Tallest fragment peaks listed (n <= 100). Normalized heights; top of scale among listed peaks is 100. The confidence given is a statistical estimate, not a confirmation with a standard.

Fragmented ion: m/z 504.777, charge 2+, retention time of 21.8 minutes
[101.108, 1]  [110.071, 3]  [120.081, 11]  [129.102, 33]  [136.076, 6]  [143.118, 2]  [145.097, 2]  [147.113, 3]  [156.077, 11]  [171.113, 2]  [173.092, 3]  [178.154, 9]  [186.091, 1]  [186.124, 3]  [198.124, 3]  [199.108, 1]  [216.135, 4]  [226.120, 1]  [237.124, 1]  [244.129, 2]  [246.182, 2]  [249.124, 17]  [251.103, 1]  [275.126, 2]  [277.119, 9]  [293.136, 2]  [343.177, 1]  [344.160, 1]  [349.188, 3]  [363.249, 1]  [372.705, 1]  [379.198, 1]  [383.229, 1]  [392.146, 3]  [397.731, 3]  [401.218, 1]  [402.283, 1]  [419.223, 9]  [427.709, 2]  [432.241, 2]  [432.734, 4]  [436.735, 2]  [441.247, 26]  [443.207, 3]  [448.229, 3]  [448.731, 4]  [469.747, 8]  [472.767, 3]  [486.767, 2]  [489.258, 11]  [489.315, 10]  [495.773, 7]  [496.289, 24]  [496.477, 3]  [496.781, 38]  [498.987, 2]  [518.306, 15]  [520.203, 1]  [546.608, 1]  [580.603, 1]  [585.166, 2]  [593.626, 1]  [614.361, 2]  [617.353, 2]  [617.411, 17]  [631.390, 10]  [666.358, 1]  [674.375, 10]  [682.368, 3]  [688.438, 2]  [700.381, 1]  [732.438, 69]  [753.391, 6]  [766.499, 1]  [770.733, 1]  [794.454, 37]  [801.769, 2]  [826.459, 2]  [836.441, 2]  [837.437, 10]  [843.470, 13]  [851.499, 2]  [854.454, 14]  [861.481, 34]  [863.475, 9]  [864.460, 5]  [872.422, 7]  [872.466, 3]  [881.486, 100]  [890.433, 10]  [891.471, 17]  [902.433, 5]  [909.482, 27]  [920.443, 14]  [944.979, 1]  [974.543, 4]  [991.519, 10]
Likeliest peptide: FEDKSRKV
ID confidence: 99%
Elemental formula: C44H73N13O14
Theoretical neutral mass: 1007.5400 Da
Bonds covered: 7 of 7
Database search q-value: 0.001
Source protein: Spliceosome-associated protein CWC27 homolog (CWC27, Q6UX04)
What each peak is: imm K (101.108); imm F (120.081); y2 (246.182); a2 (249.124); b2 (277.119); b3 (392.146); y3 (402.283); y4 (489.315); precursor-18(2+) (495.773); y5 (617.411); y6 (732.438); y7-18 (843.470); y7 (861.481); a7 (863.475); b7 (891.471)
Further peaks fit a co-eluting peptide: ATYGKPVHH/2 at m/z 505.26, with y1 (156.077); b2 (173.092); y2 (293.136); y4 (489.258); y5 (617.353); y6 (674.375); y7 (837.437); b8 (854.454)

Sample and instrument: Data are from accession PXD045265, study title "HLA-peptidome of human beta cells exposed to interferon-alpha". Material from Homo sapiens was analysed. Sample details: strain: ECN90 beta-cell line; material: pancreatic beta cells; treatment: interferon-alpha; fraction: odd HPLC fractions pool. Was there a digestion step? No, the peptides were measured without protease treatment. Source instrument: Q Exactive HF.